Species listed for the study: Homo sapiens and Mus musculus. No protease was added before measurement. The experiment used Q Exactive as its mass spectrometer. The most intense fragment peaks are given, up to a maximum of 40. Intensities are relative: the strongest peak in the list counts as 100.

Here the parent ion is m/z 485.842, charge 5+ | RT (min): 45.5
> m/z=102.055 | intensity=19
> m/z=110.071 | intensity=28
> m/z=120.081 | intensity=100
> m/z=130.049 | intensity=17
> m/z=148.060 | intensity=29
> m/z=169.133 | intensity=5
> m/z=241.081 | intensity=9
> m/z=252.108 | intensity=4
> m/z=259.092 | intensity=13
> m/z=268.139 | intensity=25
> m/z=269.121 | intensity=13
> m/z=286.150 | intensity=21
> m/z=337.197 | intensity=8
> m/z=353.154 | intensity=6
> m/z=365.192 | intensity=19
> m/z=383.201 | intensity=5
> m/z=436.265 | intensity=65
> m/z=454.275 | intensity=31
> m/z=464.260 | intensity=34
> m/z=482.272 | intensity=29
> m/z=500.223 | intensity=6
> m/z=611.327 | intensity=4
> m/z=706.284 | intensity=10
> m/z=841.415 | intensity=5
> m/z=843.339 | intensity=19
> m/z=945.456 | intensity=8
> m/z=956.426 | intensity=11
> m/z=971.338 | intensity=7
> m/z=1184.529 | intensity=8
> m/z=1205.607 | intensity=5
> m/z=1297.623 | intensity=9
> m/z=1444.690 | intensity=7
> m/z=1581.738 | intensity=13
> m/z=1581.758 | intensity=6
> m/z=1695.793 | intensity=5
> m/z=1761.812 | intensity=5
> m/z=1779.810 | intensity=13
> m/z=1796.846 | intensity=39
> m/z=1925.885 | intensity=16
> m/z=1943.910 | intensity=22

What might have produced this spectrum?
{"ERPVFTNHFLVELHKDGEEE": "confident, 99%"}

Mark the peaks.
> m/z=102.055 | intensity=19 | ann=a1+
> m/z=110.071 | intensity=28 | ann=imm. H
> m/z=120.081 | intensity=100 | ann=imm. F
> m/z=130.049 | intensity=17 | ann=y1-H2O+
> m/z=148.060 | intensity=29 | ann=y1+
> m/z=169.133 | intensity=5 | ann=?
> m/z=241.081 | intensity=9 | ann=?
> m/z=252.108 | intensity=4 | ann=int. NH
> m/z=259.092 | intensity=13 | ann=y2-H2O+
> m/z=268.139 | intensity=25 | ann=b2-H2O+
> m/z=269.121 | intensity=13 | ann=b2-NH3+
> m/z=286.150 | intensity=21 | ann=b2+
> m/z=337.197 | intensity=8 | ann=?
> m/z=353.154 | intensity=6 | ann=int. TNH
> m/z=365.192 | intensity=19 | ann=b3-H2O+
> m/z=383.201 | intensity=5 | ann=b3+
> m/z=436.265 | intensity=65 | ann=?
> m/z=454.275 | intensity=31 | ann=a4+
> m/z=464.260 | intensity=34 | ann=b4-H2O+
> m/z=482.272 | intensity=29 | ann=b4+
> m/z=500.223 | intensity=6 | ann=int. FTNH
> m/z=611.327 | intensity=4 | ann=b5-H2O+
> m/z=706.284 | intensity=10 | ann=y6+
> m/z=841.415 | intensity=5 | ann=?
> m/z=843.339 | intensity=19 | ann=y7+
> m/z=945.456 | intensity=8 | ann=?
> m/z=956.426 | intensity=11 | ann=y8+
> m/z=971.338 | intensity=7 | ann=?
> m/z=1184.529 | intensity=8 | ann=y10+
> m/z=1205.607 | intensity=5 | ann=?
> m/z=1297.623 | intensity=9 | ann=y11+
> m/z=1444.690 | intensity=7 | ann=y12+
> m/z=1581.738 | intensity=13 | ann=?
> m/z=1581.758 | intensity=6 | ann=y13+
> m/z=1695.793 | intensity=5 | ann=y14+
> m/z=1761.812 | intensity=5 | ann=?
> m/z=1779.810 | intensity=13 | ann=y15-NH3+
> m/z=1796.846 | intensity=39 | ann=y15+
> m/z=1925.885 | intensity=16 | ann=y16-H2O+
> m/z=1943.910 | intensity=22 | ann=y16+

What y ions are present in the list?
y1, y6, y7, y8, y10, y11, y12, y13, y14, y15 and y16.

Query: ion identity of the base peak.
The peak at m/z 120.081 comes from imm. F, that is, the immonium ion of phenylalanine.

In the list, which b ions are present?
b2, b3 and b4.

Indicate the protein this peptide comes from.
Neuroendocrine convertase 2 (Pcsk2, P21661, Mus musculus), residues 25 to 44.